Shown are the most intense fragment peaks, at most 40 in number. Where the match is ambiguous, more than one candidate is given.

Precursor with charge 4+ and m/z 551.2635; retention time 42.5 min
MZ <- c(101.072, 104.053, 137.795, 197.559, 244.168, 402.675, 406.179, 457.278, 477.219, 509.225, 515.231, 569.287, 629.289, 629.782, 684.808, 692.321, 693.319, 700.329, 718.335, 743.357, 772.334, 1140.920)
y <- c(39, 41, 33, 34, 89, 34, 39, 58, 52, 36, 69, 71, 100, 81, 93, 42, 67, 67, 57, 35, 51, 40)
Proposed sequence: EFRPGMVQAIFDNMAAAAPK plus a calcium ion in place of two protons (+37.947 Da), site not determined
Confidence: tentative, 40%
Matched peaks: 101.072 imm Q, 104.053 imm M, 244.168 y2, 457.278 y5, 569.287 b5-H2O, 629.289 y12++, 684.808 y13-NH3++, 693.319 y13++, 700.329 b6-H2O, 718.335 b6, 772.334 b13++

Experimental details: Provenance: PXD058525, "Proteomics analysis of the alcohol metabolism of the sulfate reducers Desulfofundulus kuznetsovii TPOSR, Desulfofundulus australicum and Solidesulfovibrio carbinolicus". Recorded for this sample: material: cells; genotype: wild type; treatment: electron donor: ethanol; dose: 20 mM; medium: sulfate basal medium with cobalt and vitamin B12; time: mid-exponential phase. The protease here was trypsin. Acquired on Orbitrap Exploris 480 with HCD.